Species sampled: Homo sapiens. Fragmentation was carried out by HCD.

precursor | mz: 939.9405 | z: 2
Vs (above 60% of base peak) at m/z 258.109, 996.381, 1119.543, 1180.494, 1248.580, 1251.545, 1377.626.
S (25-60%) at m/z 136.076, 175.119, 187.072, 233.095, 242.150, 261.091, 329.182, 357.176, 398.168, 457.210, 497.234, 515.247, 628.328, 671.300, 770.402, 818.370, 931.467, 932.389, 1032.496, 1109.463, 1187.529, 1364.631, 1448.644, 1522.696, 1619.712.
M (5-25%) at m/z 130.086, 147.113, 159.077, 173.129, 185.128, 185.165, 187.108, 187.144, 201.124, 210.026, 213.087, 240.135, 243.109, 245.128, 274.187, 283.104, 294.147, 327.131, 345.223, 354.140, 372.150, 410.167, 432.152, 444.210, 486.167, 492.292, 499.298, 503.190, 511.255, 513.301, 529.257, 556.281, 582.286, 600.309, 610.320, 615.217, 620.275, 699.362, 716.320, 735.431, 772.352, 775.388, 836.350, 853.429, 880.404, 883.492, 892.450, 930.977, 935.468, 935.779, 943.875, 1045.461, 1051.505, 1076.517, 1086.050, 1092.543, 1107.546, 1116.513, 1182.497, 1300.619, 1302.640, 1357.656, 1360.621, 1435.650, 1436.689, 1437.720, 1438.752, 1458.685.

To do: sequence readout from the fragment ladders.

For the precursor at m/z 939.9405 in charge state 2+, the neutral mass is 1877.866 Da.

The y-ion series, read from the C-terminus, with a start of 19.018 (water plus a proton):
y1 147.113: +128.095 = K
y2 294.147: +147.034 = M(+15.99)
y3 457.210: +163.063 = Y
y4 620.275: +163.065 = Y
y6 836.350: +216.075 = a gap, perhaps D + T, or E + S
y7 996.381: +160.031 = C(+57.02)
y8 1109.463: +113.082 = L/I
y9 1180.494: +71.031 = A
y10 1251.545: +71.051 = A
y11 1364.631: +113.086 = L/I
y12 1435.650: +71.019 = A
y13 1522.696: +87.046 = S
Last y ion to MH+: 356.18 = a gap, not read here

The b ladder begins at 1.007 (a proton) and is read from the N-terminus:
b ion 187.072: +186.065 = a gap, perhaps W, or A + D, or E + G
b ion 258.109: +71.037 = A
b ion 357.176: +99.067 = V
b ion 444.210: +87.034 = S
b ion 515.247: +71.037 = A
b ion 628.328: +113.081 = L/I
b ion 699.362: +71.034 = A
b ion 770.402: +71.040 = A
b ion 883.492: +113.090 = L/I

Sequence with mass gaps: <186.065>AVSALAALC(+57.02)<216.075>YYM(+15.99)K. Mass does not tell L from I, so L stands for either.

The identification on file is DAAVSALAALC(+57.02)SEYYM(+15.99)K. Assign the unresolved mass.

DA accounts for the 186.065 gap (calc. 186.064).
SE accounts for the 216.075 gap (calc. 216.075).
Whole peptide: calculated 1877.854 Da, measured 1877.866.

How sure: 99%
Assignments: 147.113 -> y1, 294.147 -> y2, 457.210 -> y3, 620.275 -> y4, 836.350 -> y6, 996.381 -> y7, 1109.463 -> y8, 1180.494 -> y9, 1251.545 -> y10, 1364.631 -> y11, 1435.650 -> y12, 1522.696 -> y13, 187.072 -> b2, 258.109 -> b3, 357.176 -> b4, 444.210 -> b5, 515.247 -> b6, 628.328 -> b7, 699.362 -> b8, 770.402 -> b9, 883.492 -> b10, 130.086 -> y1-17, 556.281 -> y4-64, 772.352 -> y6-64, 932.389 -> y7-64, 1045.461 -> y8-64, 1300.619 -> y11-64, 497.234 -> b6-18, 610.320 -> b7-18, 159.077 -> a2, 329.182 -> a4, 242.150 -> internal AAV, 136.076 -> Y immonium